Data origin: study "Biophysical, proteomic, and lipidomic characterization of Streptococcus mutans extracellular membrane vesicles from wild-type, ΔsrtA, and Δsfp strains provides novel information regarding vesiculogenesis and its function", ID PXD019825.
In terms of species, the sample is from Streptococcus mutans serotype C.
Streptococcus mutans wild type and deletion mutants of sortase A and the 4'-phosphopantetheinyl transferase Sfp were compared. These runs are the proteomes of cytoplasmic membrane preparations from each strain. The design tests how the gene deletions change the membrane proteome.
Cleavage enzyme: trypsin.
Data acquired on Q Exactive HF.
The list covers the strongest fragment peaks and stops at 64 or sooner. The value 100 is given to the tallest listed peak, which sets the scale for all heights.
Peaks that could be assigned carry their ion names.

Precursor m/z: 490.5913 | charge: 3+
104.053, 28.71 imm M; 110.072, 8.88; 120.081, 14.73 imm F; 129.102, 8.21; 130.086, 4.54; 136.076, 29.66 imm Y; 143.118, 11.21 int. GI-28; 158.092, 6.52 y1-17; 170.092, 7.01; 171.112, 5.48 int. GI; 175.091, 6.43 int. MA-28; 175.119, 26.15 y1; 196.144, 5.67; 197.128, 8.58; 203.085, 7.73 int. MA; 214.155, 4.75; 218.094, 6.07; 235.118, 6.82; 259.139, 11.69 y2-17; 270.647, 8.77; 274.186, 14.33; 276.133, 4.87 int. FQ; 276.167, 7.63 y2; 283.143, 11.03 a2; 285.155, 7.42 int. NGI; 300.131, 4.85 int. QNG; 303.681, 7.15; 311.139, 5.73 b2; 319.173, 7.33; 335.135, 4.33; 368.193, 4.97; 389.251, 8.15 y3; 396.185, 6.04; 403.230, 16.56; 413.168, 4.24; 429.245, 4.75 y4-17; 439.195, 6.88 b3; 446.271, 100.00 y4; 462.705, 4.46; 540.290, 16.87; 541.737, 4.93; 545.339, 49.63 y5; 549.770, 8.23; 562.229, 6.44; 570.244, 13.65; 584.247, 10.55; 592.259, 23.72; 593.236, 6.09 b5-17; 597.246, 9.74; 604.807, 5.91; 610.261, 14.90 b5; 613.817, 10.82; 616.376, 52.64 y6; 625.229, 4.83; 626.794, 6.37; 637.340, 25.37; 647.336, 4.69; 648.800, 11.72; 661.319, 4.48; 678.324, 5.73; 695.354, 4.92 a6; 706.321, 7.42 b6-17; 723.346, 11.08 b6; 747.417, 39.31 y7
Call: YFQNGIMAVGLTR, 99%
Mass error: +1.6 ppm
Backbone bonds with an ion: 10 of 12
From protein: Glucosyltransferase-SI (gtfC, P13470)
Residues: 1191-1203
Order not shown by the fragments: Y1-F2, N4-G5